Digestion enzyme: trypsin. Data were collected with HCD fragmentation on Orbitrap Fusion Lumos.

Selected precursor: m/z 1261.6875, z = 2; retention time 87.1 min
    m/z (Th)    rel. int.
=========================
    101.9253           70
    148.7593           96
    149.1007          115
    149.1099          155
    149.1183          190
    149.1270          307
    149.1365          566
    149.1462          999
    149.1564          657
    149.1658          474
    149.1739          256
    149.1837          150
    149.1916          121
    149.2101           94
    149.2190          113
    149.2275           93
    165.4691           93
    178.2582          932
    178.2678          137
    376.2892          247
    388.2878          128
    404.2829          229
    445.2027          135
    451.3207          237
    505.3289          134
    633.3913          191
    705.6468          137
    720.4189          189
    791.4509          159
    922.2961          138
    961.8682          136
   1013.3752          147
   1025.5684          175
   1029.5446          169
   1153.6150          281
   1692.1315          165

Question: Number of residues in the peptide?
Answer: 17 residues long.

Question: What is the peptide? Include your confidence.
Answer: (+304.21)-VTQSAYAQIVQFGMNEK(+304.21) (prob. 0.99)

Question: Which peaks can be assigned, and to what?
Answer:
376.2892,a1
404.2829,b1
451.3207,y1
505.3289,b2
633.3913,b3
720.4189,b4
791.4509,b5
1025.5684,b7
1029.5446,y6
1153.6150,b8

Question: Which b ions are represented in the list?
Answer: b1, b2, b3, b4, b5, b7 and b8.